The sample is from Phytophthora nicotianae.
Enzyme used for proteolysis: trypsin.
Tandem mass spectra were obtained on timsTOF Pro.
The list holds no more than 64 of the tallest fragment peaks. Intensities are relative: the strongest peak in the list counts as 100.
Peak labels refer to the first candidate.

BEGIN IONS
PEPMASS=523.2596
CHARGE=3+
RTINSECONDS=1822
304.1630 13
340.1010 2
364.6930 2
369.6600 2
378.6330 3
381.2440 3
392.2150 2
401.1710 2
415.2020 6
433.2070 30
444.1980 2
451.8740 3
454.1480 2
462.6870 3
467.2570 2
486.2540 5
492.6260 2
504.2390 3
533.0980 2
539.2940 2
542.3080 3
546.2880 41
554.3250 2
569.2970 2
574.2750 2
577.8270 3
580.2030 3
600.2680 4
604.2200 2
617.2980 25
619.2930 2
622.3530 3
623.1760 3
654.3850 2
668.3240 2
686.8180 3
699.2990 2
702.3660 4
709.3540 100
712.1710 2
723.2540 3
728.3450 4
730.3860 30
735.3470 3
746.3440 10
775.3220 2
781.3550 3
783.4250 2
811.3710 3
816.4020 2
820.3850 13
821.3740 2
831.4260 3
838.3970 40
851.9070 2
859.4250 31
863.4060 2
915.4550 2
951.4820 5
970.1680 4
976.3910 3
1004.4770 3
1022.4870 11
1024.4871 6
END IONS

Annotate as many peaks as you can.
y2 at 304.16, y3 at 433.21, y4 at 546.29, y5 at 709.35, y6 at 838.40, y7 at 951.48, b4 at 486.25, b5 at 617.30, b6 at 730.39, b7 at 859.43, b8 at 1022.49, y6-H2O at 820.39, y6-NH3 at 821.37, b5-NH3 at 600.27, b8-H2O at 1004.48, a7 at 831.43

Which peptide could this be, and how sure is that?
1. LKEDMLEYLEER [0.99]

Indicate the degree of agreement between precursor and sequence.
Theoretical m/z = 523.2606, thus error = -1.9 ppm.